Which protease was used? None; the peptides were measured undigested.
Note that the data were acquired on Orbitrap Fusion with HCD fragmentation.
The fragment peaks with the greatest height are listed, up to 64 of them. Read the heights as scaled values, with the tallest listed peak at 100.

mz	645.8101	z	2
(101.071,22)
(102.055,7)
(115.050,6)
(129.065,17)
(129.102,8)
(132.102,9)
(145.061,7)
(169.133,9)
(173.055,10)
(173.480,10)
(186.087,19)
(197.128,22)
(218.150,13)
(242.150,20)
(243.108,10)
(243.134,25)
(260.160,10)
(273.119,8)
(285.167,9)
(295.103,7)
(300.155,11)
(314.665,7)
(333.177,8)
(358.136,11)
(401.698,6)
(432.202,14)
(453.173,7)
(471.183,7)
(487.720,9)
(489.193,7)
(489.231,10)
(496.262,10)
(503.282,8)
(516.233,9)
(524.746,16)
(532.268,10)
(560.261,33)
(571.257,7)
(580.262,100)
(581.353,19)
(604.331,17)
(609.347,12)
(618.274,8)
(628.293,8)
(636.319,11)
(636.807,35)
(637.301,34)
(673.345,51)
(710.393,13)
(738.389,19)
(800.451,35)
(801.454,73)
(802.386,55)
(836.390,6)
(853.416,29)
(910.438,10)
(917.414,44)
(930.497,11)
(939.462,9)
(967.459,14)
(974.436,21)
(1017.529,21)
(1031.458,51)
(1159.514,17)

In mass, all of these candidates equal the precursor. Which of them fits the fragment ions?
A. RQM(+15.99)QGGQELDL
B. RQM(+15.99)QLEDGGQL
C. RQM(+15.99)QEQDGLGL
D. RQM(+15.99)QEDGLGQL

Candidate B.

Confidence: confident, 99%
Annotation: 132.102: y1 | 260.160: y2 | 489.231: y5 | 618.274: y6 | 285.167: b2 | 432.202: b3 | 560.261: b4 | 673.345: b5 | 802.386: b6 | 401.698: b6++ | 917.414: b7 | 974.436: b8 | 487.720: b8++ | 1031.458: b9 | 516.233: b9++ | 1159.514: b10 | 580.262: b10++ | 242.150: y2-H2O | 243.134: y2-NH3 | 300.155: y3-NH3 | 496.262: b4-CH4SO | 609.347: b5-CH4SO | 738.389: b6-CH4SO | 853.416: b7-CH4SO | 910.438: b8-CH4SO | 967.459: b9-CH4SO | 571.257: b10-H2O++ | 532.268: a4 | 636.807: p-H2O++ | 637.301: p-NH3++ | 115.050: GG internal | 145.061: DG-CO internal | 173.055: DG internal | 186.087: GQ internal | 243.108: GGQ internal | 358.136: DGGQ internal | 101.071: immonium Q | 102.055: immonium E